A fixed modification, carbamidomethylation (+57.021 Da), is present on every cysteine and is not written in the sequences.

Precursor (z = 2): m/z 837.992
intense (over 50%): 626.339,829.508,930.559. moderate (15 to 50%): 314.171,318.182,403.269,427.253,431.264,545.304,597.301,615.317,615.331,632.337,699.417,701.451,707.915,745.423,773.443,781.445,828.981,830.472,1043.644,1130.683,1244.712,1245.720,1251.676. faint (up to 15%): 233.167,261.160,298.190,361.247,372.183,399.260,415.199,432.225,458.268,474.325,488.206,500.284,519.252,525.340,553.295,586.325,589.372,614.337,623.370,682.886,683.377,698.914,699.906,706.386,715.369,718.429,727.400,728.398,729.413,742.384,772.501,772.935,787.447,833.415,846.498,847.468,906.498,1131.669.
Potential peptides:
1. IFGINSLTGAINIITK 0.99
Modifications: none | Calculated mass: 1673.9716 Da | Intensity explained: 62% | Bond coverage: 12 of 15
Marked peaks:
361.247,y3 +ITK
474.325,y4 +I
701.451,y6 +IN
772.501,y7 +A
829.508,y8 +G
930.559,y9 +T
1043.644,y10 +L
1130.683,y11 +S
1244.712,y12 +N
707.915,y14²⁺ +GI
781.445,y15²⁺ +F
261.160,b2 +IF
318.182,b3 +G
431.264,b4 +I
545.304,b5 +N
632.337,b6 +S
745.423,b7 +L
698.914,y14-H2O²⁺
699.417,y14-NH3²⁺
772.935,y15-NH3²⁺
614.337,b6-H2O
615.317,b6-NH3
727.400,b7-H2O
728.398,b7-NH3
233.167,a2
403.269,a4
828.981,precursor-H2O²⁺
432.225,internal FGIN
773.443,y15-NH3²⁺ isotope
1245.720,y12 isotope

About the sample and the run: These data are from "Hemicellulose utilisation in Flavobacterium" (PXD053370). The material is from Flavobacterium sp. F52. Conditions of this sample: strain: DSM2064 (UW101); material: whole cells; medium: minimal A medium with xyloglucan. Protein cleavage by trypsin. Run on Orbitrap Fusion.